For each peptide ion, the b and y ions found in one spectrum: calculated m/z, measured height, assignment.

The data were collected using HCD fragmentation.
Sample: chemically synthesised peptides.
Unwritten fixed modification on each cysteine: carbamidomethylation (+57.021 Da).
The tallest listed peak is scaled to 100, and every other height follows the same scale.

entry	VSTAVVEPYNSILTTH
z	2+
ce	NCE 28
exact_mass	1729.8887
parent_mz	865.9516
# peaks
[156.077,11] "y1"
[187.108,5] "b2"
[257.124,5] "y2"
[288.155,8] "b3"
[358.172,12] "y3"
[359.193,78] "b4"
[458.261,64] "b5"
[471.256,20] "y4"
[523.269,8] "y9 2+"
[557.329,12] "b6"
[584.340,5] "y5"
[587.791,2] "y10 2+"
[671.372,6] "y6"
[686.372,8] "b7"
[686.859,1] "y12 2+"
[785.415,6] "y7"
[948.479,4] "y8"
[1045.531,100] "y9"
[1174.574,48] "y10"
[1273.642,62] "y11"
[1372.711,15] "y12"
[1373.731,6] "b13"
[1443.748,3] "y13"

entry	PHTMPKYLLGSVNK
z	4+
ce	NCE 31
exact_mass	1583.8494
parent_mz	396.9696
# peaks
[147.113,25] "y1"
[180.616,2] "y3 2+"
[224.132,8] "y4 2+"
[235.119,100] "b2"
[252.642,3] "y5 2+"
[261.156,74] "y2"
[336.167,23] "b3"
[341.206,1] "y9 3+"
[346.681,4] "b6 2+"
[360.224,32] "y3"
[409.218,4] "b11 3+"
[428.213,17] "b7 2+"
[447.256,28] "y4"
[467.207,28] "b4"
[484.755,29] "b8 2+"
[504.278,82] "y5"
[511.306,3] "y9 2+"
[559.832,3] "y10 2+"
[564.260,4] "b5"
[569.807,1] "b10 2+"
[617.362,4] "y6"
[692.355,14] "b6"
[855.418,2] "b7"
[893.509,2] "y8"

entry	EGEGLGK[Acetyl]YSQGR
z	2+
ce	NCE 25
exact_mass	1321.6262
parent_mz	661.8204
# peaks
[175.119,3] "y1"
[187.071,7] "b2"
[232.140,15] "y2"
[316.114,6] "b3"
[357.177,3] "b7 2+"
[360.199,9] "y3"
[373.135,4] "b4"
[390.704,1] "y6 2+"
[419.214,4] "y7 2+"
[447.231,38] "y4"
[475.756,6] "y8 2+"
[486.219,10] "b5"
[504.267,12] "y9 2+"
[543.241,3] "b6"
[568.788,8] "y10 2+"
[597.299,5] "y11 2+"
[610.294,65] "y5"
[713.346,6] "b7"
[780.400,16] "y6"
[837.421,100] "y7"
[876.410,3] "b8"
[950.505,9] "y8"
[963.442,1] "b9"
[1007.527,18] "y9"
[1091.500,1] "b10"
[1136.569,1] "y10"